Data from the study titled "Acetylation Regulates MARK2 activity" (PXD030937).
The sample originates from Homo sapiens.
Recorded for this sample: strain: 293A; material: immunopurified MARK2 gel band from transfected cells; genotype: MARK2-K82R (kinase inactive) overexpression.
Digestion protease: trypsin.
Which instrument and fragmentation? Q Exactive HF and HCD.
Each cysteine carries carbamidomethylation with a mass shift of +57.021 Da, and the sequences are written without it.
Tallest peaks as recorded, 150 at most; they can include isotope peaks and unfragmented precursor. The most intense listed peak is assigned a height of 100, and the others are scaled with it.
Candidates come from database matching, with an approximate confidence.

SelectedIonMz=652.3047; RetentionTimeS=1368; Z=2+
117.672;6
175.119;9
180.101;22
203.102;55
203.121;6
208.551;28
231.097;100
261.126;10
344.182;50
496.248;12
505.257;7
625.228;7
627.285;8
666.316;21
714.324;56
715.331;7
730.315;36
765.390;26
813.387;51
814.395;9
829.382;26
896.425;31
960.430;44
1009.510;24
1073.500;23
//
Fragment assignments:
| m/z | ion |
|---|---|
| 231.097 | b2 |
| 714.324 | y6 |
| 203.102 | a2 |
| 813.387 | y7 |
| 344.182 | b3 |
| 960.430 | y8 |
| 896.425 | y8-CH4SO |
| 1009.510 | y9-CH4SO |
| 1073.500 | y9 |
| 496.248 | y4 |
| 261.126 | internal LM(ox) |
| 175.119 | y1 |
| 814.395 | y7 isotope |
| 627.285 | y5 |
| 715.331 | y6 isotope |
Candidates, best first:
1. TELM(ox)VSMGYTR [80%]
2. TELMVSM(ox)GYTR [20%]
Source protein: Serine/threonine-protein kinase MARK2 (MARK2, Q7KZI7)
Location: 329-339
Observed mass: 1302.595 Da